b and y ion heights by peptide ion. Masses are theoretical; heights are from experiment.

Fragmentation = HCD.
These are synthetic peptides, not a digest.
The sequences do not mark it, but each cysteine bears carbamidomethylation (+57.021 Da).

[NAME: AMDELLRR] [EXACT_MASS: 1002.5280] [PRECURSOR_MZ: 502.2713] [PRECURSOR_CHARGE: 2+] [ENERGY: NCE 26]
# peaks
(343.719, 1000) <y5^2>
(175.119, 380) <y1>
(829.424, 320) <b7>
(401.233, 180) <y6^2>
(279.198, 160) <y4^2>
(801.458, 120) <y6>
(203.085, 110) <b2>
(466.753, 110) <y7^2>
(318.112, 60) <b3>
(444.304, 60) <y3>
(447.154, 60) <b4>
(557.388, 50) <y4>
(331.220, 40) <y2>
(560.238, 40) <b5>
(673.323, 20) <b6>
//

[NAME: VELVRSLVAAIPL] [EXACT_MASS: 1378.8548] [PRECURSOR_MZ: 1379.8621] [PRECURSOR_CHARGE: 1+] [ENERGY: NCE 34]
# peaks
(1151.751, 1000) <y11>
(1038.631, 470) <b10>
(597.372, 320) <b5>
(342.202, 300) <b3>
(229.118, 160) <b2>
(939.599, 160) <y9>
(967.594, 160) <b9>
(684.404, 110) <b6>
(896.556, 110) <b8>
(441.271, 100) <b4>
(229.155, 70) <y2>
(797.488, 70) <b7>
(1248.767, 60) <b12>
(413.276, 50) <y4>
//

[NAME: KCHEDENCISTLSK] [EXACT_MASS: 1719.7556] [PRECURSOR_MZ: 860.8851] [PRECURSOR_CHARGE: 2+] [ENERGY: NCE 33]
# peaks
(234.145, 1000) <y2>
(716.822, 980) <y12^2>
(535.309, 600) <y5>
(1295.578, 500) <y11>
(1166.536, 430) <y10>
(448.277, 410) <y4>
(593.734, 370) <b9^2>
(1432.637, 370) <y12>
(537.192, 360) <b8^2>
(347.229, 350) <y3>
(289.133, 340) <b2>
(796.838, 330) <y13^2>
(670.261, 290) <b5>
(1186.462, 260) <b9>
(637.250, 240) <b10^2>
(1073.378, 240) <b8>
(426.192, 220) <b3>
(1051.509, 220) <y9>
(555.234, 200) <b4>
(1487.625, 180) <b12>
(648.393, 170) <y6>
(808.423, 170) <y7>
//

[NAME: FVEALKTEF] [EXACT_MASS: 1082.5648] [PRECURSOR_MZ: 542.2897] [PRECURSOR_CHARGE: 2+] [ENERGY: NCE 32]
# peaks
(247.144, 1000) <b2>
(837.435, 700) <y7>
(524.271, 630) <y4>
(166.086, 460) <y1>
(708.393, 330) <y6>
(637.356, 290) <y5>
(376.187, 200) <b3>
(447.224, 110) <b4>
(396.177, 80) <y3>
(936.504, 80) <y8>
(789.451, 40) <b7>
(918.493, 40) <b8>
(560.308, 30) <b5>
(295.129, 20) <y2>
(419.221, 20) <y7^2>
(468.755, 10) <y8^2>
//

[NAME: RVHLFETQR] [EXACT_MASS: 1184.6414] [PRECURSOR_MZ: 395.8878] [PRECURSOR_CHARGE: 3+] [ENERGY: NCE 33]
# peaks
(393.236, 1000) <b3>
(680.336, 520) <y5>
(533.268, 450) <y4>
(404.225, 260) <y3>
(175.119, 220) <y1>
(506.320, 180) <b4>
(197.121, 170) <b3^2>
(256.177, 100) <b2>
(793.420, 70) <y6>
(253.664, 50) <b4^2>
(303.178, 50) <y2>
(327.198, 20) <b5^2>
(653.388, 20) <b5>
(391.719, 10) <b6^2>
//

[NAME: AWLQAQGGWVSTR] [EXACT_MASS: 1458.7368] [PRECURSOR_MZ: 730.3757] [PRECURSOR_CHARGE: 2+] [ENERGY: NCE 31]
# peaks
(258.124, 1000) <b2>
(961.485, 920) <y9>
(762.389, 630) <y7>
(1089.544, 590) <y10>
(890.448, 580) <y8>
(1202.628, 300) <y11>
(175.119, 290) <y1>
(363.199, 290) <y3>
(371.208, 170) <b3>
(462.267, 150) <y4>
(705.368, 140) <y6>
(570.303, 110) <b5>
(276.167, 100) <y2>
(499.266, 100) <b4>
(648.346, 60) <y5>
(601.817, 40) <y11^2>
(545.275, 30) <y10^2>
//

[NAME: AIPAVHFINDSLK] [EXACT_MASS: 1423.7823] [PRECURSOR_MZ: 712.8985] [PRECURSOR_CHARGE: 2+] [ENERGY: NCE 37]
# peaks
(836.451, 1000) <y7>
(973.510, 830) <y8>
(487.259, 710) <y8^2>
(620.838, 640) <y11^2>
(147.113, 570) <y1>
(689.383, 570) <y6>
(576.299, 410) <y5>
(347.229, 400) <y3>
(1240.668, 260) <y11>
(260.197, 210) <y2>
(185.128, 170) <b2>
(1072.579, 160) <y9>
(536.793, 140) <y9^2>
(1143.616, 130) <y10>
(282.181, 110) <b3>
(462.256, 110) <y4>
(572.311, 100) <y10^2>
(353.218, 90) <b4>
(736.414, 50) <b7>
(452.287, 20) <b5>
(589.346, 20) <b6>
//

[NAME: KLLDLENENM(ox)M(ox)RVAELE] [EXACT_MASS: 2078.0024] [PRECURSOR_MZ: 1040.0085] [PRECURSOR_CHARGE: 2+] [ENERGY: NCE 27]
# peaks
(966.482, 1000) <b16^2>
(909.940, 692) <b15^2>
(470.297, 487) <b4>
(845.419, 359) <b14^2>
(712.424, 231) <b6>
(355.270, 205) <b3>
(583.381, 179) <b5>
(809.900, 179) <b13^2>
(955.509, 179) <b8>
(1124.507, 179) <y9>
(1367.593, 128) <y11>
(242.186, 103) <b2>
(261.145, 103) <y2>
(826.467, 103) <b7>
(863.429, 103) <y7>
(148.060, 77) <y1>
(716.394, 77) <y6>
(760.366, 77) <b12^2>
(919.419, 77) <y15^2>
(1010.465, 77) <y8>
(1253.550, 51) <y10>
//

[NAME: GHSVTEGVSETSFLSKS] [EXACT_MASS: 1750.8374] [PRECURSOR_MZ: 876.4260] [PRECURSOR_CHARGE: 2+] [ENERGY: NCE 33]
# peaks
(195.088, 1000) <b2>
(282.120, 460) <b3>
(234.145, 230) <y2>
(1371.664, 200) <y13>
(767.368, 180) <b8>
(434.261, 170) <y4>
(482.236, 160) <b5>
(321.177, 150) <y3>
(985.484, 150) <y9>
(1557.764, 120) <y15>
(611.278, 100) <b6>
(1141.573, 100) <y11>
(381.188, 80) <b4>
(769.409, 80) <y7>
(1084.491, 80) <b11>
(581.329, 70) <y5>
//

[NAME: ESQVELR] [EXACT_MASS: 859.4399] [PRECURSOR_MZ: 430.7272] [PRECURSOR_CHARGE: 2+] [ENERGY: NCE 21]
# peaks
(417.246, 1000) <y3>
(516.314, 560) <y4>
(288.203, 390) <y2>
(175.119, 140) <y1>
(644.373, 140) <y5>
(322.690, 120) <y5^2>
(217.082, 50) <b2>
(366.206, 50) <y6^2>
(345.140, 40) <b3>
(731.405, 30) <y6>
(444.209, 20) <b4>
//

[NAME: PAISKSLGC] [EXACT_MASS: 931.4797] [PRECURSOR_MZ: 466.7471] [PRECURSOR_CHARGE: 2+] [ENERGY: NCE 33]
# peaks
(169.097, 1000) <b2>
(651.313, 760) <y6>
(764.397, 690) <y7>
(835.434, 650) <y8>
(179.048, 400) <y1>
(236.070, 390) <y2>
(564.281, 240) <y5>
(282.181, 100) <b3>
(436.186, 100) <y4>
(349.154, 60) <y3>
(369.213, 60) <b4>
(584.340, 50) <b6>
(497.308, 30) <b5>
(754.446, 30) <b8>
(697.424, 20) <b7>
//

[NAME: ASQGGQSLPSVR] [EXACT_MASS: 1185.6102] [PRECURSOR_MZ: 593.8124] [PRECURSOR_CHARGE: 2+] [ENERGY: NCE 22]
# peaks
(458.272, 1000) <y4>
(514.778, 530) <y10^2>
(900.490, 530) <y9>
(658.388, 280) <y6>
(729.353, 220) <b8>
(843.468, 170) <y8>
(175.119, 160) <y1>
(558.294, 160) <y11^2>
(571.356, 120) <y5>
(786.447, 100) <y7>
(344.156, 90) <b4>
(529.237, 90) <b6>
(1012.506, 90) <b11>
(287.135, 50) <b3>
(616.269, 50) <b7>
(159.076, 40) <b2>
(401.178, 40) <b5>
(1028.548, 40) <y10>
(361.219, 30) <y3>
(274.187, 20) <y2>
//

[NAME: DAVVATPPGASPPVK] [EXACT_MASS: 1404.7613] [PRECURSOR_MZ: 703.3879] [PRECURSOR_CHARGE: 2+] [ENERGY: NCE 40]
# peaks
(440.287, 1000) <y4>
(286.140, 710) <b3>
(849.483, 540) <y9>
(187.071, 500) <b2>
(752.430, 210) <y8>
(343.234, 150) <y3>
(385.208, 140) <b4>
(527.319, 130) <y5>
(425.245, 90) <y9^2>
(147.113, 80) <y1>
(950.531, 70) <y10>
(376.719, 60) <y8^2>
(655.377, 60) <y7>
(1021.568, 50) <y11>
(246.181, 30) <y2>
(456.245, 30) <b5>
(598.356, 30) <y6>
(1120.636, 10) <y12>
//

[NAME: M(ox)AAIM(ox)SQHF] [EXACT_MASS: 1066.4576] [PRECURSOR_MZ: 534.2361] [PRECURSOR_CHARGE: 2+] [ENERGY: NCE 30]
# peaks
(219.080, 1000) <b2>
(849.392, 690) <y7>
(665.271, 670) <y5>
(290.117, 620) <b3>
(778.355, 620) <y6>
(303.145, 470) <y2>
(518.236, 340) <y4>
(920.429, 190) <y8>
(403.201, 110) <b4>
(389.681, 80) <y6^2>
(431.204, 60) <y3>
(451.697, 60) <b8^2>
(425.200, 50) <y7^2>
(460.718, 50) <y8^2>
(166.086, 40) <y1>
(550.236, 40) <b5>
(333.139, 20) <y5^2>
(765.327, 20) <b7>
(902.386, 20) <b8>
//